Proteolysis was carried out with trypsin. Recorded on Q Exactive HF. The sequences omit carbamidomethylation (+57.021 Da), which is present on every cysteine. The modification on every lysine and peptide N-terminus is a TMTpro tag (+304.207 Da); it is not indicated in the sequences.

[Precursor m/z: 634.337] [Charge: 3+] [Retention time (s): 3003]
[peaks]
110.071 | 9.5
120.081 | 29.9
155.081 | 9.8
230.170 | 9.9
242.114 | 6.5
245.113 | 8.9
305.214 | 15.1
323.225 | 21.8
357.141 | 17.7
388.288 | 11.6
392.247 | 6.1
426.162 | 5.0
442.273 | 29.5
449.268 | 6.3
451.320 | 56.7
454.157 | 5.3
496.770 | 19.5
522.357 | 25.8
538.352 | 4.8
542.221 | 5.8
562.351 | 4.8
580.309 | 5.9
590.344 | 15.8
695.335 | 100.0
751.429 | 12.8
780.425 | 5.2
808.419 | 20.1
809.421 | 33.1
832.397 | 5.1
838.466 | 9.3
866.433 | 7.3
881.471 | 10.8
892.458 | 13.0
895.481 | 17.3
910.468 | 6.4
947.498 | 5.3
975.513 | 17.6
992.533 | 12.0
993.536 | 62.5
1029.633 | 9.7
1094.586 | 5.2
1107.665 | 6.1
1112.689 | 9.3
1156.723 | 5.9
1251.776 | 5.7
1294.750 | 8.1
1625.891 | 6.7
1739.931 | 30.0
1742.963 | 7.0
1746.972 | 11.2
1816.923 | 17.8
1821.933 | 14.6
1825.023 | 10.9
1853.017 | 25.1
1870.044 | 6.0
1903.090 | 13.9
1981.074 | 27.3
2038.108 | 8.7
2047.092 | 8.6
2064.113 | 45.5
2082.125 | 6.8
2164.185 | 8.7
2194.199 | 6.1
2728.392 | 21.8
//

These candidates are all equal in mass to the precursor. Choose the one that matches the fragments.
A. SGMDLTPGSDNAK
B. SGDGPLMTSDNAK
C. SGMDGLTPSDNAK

Final answer: A, SGMDLTPGSDNAK. Matched b and y ions per candidate: 12 for A, 6 for B and 8 for C.

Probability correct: 99%
Peaks accounted for: internal PGS (242.114), tag ion (305.214), internal PGSD (357.141), b1 (392.247), b2 (449.268), y1 (451.320), y7²⁺ (496.770), y2 (522.357), internal PGSDNA (542.221), b3 (580.309), b4 (695.335), y4 (751.429), a5 (780.425), b5 (808.419), y5 (838.466), y6 (895.481), y7-NH3 (975.513), y7 (992.533)